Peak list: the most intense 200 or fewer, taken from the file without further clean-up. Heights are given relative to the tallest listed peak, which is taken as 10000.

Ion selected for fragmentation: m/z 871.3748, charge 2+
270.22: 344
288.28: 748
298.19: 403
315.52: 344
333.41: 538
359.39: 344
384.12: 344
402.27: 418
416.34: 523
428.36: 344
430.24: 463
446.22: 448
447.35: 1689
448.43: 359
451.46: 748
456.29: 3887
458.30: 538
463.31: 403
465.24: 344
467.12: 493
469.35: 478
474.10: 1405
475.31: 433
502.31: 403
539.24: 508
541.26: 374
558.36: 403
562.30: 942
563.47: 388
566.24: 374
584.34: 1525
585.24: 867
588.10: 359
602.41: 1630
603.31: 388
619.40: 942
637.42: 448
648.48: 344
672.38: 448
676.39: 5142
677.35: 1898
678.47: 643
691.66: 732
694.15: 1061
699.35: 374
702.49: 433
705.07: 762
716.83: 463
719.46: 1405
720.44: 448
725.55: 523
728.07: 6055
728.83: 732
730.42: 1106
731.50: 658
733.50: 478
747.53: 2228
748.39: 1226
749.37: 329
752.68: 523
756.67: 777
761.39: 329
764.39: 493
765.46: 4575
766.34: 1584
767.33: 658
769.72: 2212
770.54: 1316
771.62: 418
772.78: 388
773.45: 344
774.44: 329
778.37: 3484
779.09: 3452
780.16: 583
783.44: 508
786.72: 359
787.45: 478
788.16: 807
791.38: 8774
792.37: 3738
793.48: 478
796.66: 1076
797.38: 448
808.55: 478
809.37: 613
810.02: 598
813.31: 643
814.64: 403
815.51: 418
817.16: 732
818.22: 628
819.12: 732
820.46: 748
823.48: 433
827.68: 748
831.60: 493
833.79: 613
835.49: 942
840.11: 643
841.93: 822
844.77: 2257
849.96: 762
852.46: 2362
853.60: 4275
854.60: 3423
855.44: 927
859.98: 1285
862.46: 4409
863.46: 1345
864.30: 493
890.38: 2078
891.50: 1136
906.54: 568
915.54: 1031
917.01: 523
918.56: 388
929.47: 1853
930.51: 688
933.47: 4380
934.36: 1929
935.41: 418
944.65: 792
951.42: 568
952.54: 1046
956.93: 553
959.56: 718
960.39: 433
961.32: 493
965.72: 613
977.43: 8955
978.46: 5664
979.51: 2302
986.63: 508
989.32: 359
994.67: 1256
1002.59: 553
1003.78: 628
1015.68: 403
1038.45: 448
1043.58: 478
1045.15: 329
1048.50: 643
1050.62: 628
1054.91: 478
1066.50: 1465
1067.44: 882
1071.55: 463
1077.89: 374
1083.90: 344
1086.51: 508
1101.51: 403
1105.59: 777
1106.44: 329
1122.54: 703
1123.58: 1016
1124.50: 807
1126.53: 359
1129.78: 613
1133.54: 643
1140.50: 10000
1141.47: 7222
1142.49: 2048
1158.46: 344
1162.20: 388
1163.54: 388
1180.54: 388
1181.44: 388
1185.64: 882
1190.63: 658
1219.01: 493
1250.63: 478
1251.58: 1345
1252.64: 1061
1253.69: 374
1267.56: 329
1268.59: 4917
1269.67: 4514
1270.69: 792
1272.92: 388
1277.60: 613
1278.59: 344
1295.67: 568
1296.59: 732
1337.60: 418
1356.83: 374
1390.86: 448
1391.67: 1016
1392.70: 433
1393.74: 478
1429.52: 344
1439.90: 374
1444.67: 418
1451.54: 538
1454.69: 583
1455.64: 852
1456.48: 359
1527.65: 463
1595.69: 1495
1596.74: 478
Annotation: 270.22 b3-H2O+, 430.24 y3-NH3+, 447.35 y3+, 448.43 y3+ M+1, 456.29 b4-H2O+, 474.10 b4+, 562.30 y4+, 563.47 y4+ M+1, 584.34 b5-H2O+, 602.41 b5+, 603.31 b5+ M+1, 619.40 y5+, 676.39 y6+, 677.35 y6+ M+1, 728.07 y12++, 765.46 b6+, 766.34 b6+ M+1, 778.37 y13++, 791.38 y7+, 792.37 y7+ M+1, 852.46 b7+, 862.46 prec-H2O++, 890.38 y8+, 891.50 y8+ M+1, 933.47 b8-H2O+, 934.36 b8-H2O+ M+1, 951.42 b8+, 977.43 y9+, 978.46 y9+ M+1, 1048.50 b9-H2O+, 1066.50 b9+, 1067.44 b9+ M+1, 1122.54 y10-H2O+, 1123.58 b10+, 1124.50 b10+ M+1, 1140.50 y10+, 1141.47 y10+ M+1, 1163.54 b11-NH3+, 1180.54 b11+, 1251.58 y11-NH3+, 1252.64 y11-NH3+ M+1, 1268.59 y11+, 1269.67 y11+ M+1, 1277.60 b12-H2O+, 1391.67 b13-H2O+, 1392.70 b13-H2O+ M+1, 1454.69 y12+, 1595.69 b14+, 1596.74 b14+ M+1
Proposed sequence: DATWQYSVDGGDNWK
Reliability: confident
Alternatives: none
Elemental formula: C77H104N20O27
Theoretical neutral mass: 1740.7380 Da
Precursor error: -1.7 ppm
Matched intensity: 53%
Backbone bonds with an ion: 12 of 14
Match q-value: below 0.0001
Residues whose order the peaks leave open: D1-A2, N13-W14

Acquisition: Species in the dataset: Bathymodiolus thermophilus and Bathymodiolus azoricus. Conditions of this sample: material: gill tissue. Digested with trypsin. Fragments were measured at unit resolution, so match them within 0.5 m/z.